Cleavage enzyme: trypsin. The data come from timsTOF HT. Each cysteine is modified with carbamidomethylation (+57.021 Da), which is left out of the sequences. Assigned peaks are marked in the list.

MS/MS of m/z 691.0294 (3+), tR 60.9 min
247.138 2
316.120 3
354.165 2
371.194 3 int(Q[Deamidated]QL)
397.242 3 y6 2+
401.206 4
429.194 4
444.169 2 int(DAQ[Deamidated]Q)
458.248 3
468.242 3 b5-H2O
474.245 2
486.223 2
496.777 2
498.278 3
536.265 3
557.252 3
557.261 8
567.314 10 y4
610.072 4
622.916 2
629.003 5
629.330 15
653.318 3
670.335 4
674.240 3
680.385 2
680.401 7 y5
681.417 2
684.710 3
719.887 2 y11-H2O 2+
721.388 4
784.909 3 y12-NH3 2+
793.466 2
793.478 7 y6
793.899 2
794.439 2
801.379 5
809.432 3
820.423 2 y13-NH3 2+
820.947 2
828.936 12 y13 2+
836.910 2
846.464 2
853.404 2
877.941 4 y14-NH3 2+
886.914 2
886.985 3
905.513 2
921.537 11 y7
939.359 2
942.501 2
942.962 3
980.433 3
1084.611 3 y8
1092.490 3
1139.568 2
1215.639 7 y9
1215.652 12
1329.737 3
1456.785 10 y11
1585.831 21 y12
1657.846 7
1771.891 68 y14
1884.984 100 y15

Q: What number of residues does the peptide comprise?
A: 17 residues in total.

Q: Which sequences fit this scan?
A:
* SVIDAQ[Deamidated]QLMYQLLEYKK: 85%
* SVIDAQQ[Deamidated]LMYQLLEYKK: 10%
Too few site-determining ions to place the modification firmly.